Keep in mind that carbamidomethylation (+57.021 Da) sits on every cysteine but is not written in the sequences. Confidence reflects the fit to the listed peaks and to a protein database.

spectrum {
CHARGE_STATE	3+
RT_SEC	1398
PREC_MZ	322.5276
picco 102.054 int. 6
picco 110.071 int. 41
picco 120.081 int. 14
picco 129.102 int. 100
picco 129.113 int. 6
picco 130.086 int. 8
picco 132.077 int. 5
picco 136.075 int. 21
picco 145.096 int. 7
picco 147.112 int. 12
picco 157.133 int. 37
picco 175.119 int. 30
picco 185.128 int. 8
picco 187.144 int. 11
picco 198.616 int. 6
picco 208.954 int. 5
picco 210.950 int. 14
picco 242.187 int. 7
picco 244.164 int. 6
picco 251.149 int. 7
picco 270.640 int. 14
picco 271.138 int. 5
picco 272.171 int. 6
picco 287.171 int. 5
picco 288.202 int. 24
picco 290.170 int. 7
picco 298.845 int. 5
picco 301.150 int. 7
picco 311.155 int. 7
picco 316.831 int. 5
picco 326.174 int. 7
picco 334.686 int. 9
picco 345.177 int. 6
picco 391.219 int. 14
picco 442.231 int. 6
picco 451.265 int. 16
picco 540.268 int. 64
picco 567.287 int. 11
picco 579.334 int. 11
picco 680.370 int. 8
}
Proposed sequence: ALLKPHMR
Conf.: good
Not ruled out: nothing close
Calculated mass: 964.5640 Da
Peak identities:
y4 540.268
imm H 110.071
a2 157.133
y1 175.119
y4++ 270.640
y5++ 334.686
b2 185.128
y5-NH3++ 326.174
imm R 129.113

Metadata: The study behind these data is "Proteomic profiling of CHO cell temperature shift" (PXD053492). The origin of the sample is Cricetulus griseus. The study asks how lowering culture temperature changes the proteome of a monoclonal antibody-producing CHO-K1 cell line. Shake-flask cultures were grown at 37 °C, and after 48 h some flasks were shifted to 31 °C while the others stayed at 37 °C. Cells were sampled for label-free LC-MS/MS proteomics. Experimental condition: strain: CHO-K1 (monoclonal antibody producing); material: cells; medium: SFM-II; treatment: temperature shift to 31 °C. Proteins were digested with trypsin. Data were collected with HCD fragmentation on Orbitrap Eclipse.